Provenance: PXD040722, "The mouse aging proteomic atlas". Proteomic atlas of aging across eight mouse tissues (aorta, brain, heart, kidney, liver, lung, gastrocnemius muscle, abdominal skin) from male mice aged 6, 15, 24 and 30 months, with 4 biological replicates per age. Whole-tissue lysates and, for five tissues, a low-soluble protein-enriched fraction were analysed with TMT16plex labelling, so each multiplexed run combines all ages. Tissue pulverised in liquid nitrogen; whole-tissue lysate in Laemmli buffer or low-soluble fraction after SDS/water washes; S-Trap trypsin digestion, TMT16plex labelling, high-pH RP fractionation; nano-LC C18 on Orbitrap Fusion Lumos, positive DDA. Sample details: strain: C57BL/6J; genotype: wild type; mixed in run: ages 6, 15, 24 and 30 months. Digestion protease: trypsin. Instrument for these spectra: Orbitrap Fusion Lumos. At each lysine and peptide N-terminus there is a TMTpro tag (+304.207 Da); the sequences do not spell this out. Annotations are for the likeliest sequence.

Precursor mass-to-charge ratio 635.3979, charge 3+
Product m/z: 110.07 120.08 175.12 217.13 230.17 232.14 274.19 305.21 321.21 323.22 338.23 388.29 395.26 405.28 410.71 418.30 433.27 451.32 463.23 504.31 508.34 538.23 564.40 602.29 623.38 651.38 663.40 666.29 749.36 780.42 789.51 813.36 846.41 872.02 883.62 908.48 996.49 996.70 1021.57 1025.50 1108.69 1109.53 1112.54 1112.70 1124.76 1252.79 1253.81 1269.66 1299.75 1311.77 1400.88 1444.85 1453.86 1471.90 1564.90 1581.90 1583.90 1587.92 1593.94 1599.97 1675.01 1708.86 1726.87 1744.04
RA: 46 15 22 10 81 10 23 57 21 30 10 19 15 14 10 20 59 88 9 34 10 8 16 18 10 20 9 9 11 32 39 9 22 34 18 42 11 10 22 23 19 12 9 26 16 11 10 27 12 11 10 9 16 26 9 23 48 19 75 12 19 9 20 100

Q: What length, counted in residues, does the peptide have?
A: Residue count: 8.

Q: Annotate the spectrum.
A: y1 (451.32); b1 (433.27); whole tag (305.21); b5 (908.48); b2 (504.31); b4 (780.42); y7 (1471.90); b6 (1021.57); b3 (651.38); y2 (883.62); y4 (1124.76); b7 (1453.86); imm(F) (120.08); a1 (405.28); a3 (623.38); y5 (1253.81); y6 (1400.88); y3 (996.70)

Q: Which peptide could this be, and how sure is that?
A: QAFEQIKK [high]

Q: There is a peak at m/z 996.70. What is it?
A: At m/z 996.70 the ion is y3, which denotes the last 3 residues (IKK), charge 1+.